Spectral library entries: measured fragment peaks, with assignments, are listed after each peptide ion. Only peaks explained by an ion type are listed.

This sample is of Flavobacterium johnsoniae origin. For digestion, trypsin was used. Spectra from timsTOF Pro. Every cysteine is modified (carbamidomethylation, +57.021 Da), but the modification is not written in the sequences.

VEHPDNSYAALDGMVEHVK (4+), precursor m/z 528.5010
914.439 (1.000) y8+; 761.324 (0.876) b7-H2O+; 799.414 (0.739) y7+
779.338 (0.627) b7+; 611.352 (0.622) y5+; 514.268 (0.601) y9++
512.281 (0.475) y4+; 692.293 (0.396) b6+; 465.247 (0.322) int VEHV
578.253 (0.264) b5+; 381.664 (0.239) b7-NH3++; 366.183 (0.215) b3+
494.266 (0.196) y4-H2O+; 1013.433 (0.168) b9+; 742.397 (0.162) y6+
371.700 (0.151) y6++; 1067.443 (0.145) b10-NH3+; 1084.482 (0.145) b10+
549.791 (0.141) y10++; 304.095 (0.134) int DGM
Estimated probability: 0.99

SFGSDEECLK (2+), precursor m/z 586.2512
937.390 (1.000) y8+; 793.337 (0.258) y6+; 542.737 (0.153) y9++
207.108 (0.102) a2+; 402.212 (0.070) y3-H2O+; 532.205 (0.068) int EECL
678.308 (0.063) y5+; 880.366 (0.060) y7+; 494.183 (0.046) b5+
775.319 (0.046) y6-H2O+; 1084.455 (0.044) y9+
Estimated probability: 0.99

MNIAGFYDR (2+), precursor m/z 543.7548
728.337 (1.000) y6+; 657.305 (0.452) y5+; 841.422 (0.421) y7+
634.299 (0.111) b6+; 955.470 (0.089) y8+; 246.088 (0.087) b2+
711.296 (0.052) y6-NH3+
Estimated probability: 0.99